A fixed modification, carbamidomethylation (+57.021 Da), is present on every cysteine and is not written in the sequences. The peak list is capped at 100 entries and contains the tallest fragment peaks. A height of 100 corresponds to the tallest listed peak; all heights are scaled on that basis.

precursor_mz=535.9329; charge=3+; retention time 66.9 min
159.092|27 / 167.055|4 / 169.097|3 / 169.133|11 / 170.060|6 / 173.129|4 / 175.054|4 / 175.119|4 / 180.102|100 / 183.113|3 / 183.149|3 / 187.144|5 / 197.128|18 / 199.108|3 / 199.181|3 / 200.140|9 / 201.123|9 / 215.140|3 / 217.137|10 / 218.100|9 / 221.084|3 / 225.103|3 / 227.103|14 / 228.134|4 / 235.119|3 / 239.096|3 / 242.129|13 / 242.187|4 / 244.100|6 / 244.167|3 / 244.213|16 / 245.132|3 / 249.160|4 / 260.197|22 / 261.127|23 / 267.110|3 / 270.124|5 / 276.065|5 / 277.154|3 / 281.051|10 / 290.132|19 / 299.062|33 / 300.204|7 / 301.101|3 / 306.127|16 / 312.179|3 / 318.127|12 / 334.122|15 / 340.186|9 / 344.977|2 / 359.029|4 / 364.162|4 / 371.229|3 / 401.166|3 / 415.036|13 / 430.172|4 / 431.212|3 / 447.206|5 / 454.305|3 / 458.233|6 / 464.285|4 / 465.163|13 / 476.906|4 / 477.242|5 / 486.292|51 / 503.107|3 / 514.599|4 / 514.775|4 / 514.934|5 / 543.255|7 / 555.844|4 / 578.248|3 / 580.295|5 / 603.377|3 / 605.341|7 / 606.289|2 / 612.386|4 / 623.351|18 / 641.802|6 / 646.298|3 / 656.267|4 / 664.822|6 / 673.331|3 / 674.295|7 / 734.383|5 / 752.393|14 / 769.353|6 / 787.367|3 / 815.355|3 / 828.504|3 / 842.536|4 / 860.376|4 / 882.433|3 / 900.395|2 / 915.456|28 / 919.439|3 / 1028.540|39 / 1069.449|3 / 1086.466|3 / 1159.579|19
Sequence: IM(ox)WMLYEHPELK [99%]
Molecular formula: C75H112N16O19S2
Calculated monoisotopic mass: 1604.7731 Da
Bond coverage: 8 of 11
From protein: Alcohol dehydrogenase, putative (EHI_166490, C4M7F5)
Precursor neutral mass: 1604.777 Da
Residues whose order the peaks leave open: I1-M2, P9-E10, L11-K12
Peak labels: {"Imm-W": 159.09, "b2-64": 197.13, "y2-18": 242.19, "y2": 260.20, "b2": 261.13, "y5^2": 312.18, "int(PEL)": 340.19, "int(EHP)": 364.16, "y3-18": 371.23, "int(YEH)": 430.17, "int(WML)": 431.21, "b3": 447.21, "y7^2": 458.23, "int(M(ox)WM)": 465.16, "int(HPEL)": 477.24, "y4": 486.29, "p-64^3": 514.60, "y8^2": 514.78, "p-64^3 13C": 514.93, "int(LYEH)": 543.26, "b4": 578.25, "y9^2": 580.30, "y5-18": 605.34, "y5": 623.35, "y10-17^2": 664.82, "y10^2": 673.33, "y6-18": 734.38, "y6": 752.39, "y7": 915.46, "b7-64": 919.44, "y8": 1028.54, "y9": 1159.58}

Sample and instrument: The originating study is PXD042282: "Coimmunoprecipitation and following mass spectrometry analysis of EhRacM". Material from Entamoeba histolytica HM-1:IMSS was analysed. Conditions of this sample: strain: HM-1:IMSS; material: trophozoites; genotype: empty vector (pEhEx-HA mock); treatment: DSP crosslinking; medium: BIS medium; extract: anti-HA co-immunoprecipitation eluate. The peptides come from proteins digested with trypsin. Analysis was carried out on Orbitrap Fusion Lumos.